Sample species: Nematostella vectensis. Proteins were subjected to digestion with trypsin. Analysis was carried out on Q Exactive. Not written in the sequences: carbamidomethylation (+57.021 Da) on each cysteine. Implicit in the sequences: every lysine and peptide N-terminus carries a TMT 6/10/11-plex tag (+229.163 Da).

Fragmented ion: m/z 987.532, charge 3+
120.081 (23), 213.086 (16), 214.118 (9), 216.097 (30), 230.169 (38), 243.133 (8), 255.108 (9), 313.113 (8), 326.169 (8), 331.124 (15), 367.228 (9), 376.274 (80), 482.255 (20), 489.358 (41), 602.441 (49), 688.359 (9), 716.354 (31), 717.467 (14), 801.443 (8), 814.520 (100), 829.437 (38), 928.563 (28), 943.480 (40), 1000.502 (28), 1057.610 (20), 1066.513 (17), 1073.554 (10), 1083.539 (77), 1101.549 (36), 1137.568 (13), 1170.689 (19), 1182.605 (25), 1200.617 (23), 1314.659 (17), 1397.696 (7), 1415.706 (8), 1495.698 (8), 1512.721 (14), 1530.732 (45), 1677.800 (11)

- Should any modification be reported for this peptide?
  No, there is none to report.

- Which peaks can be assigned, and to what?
  immonium F at 120.081 | internal PD at 213.086 | internal VN at 214.118 | internal NT at 216.097 | intact tag at 230.169 | internal LE at 243.133 | internal NTD-H2O at 313.113 | internal PDL at 326.169 | internal NTD at 331.124 | b1 at 367.228 | y1 at 376.274 | b2 at 482.255 | y2 at 489.358 | y3 at 602.441 | a4 at 688.359 | b4 at 716.354 | y4 at 717.467 | a5 at 801.443 | y5 at 814.520 | b5 at 829.437 | y6 at 928.563 | b6 at 943.480 | b7 at 1000.502 | y7 at 1057.610 | a8 at 1073.554 | b8-H2O at 1083.539 | b8 at 1101.549 | y8 at 1170.689 | b9-H2O at 1182.605 | b9 at 1200.617 | b10 at 1314.659 | b11-H2O at 1397.696 | b11 at 1415.706 | b12-H2O at 1512.721 | b12 at 1530.732 | b13 at 1677.800

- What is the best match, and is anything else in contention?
  HDSFLNGTVNTDFILENPDLLK
Probability correct: 0.99

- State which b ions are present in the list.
  b1, b2, b4, b5, b6, b7, b8, b9, b10, b11, b12 and b13.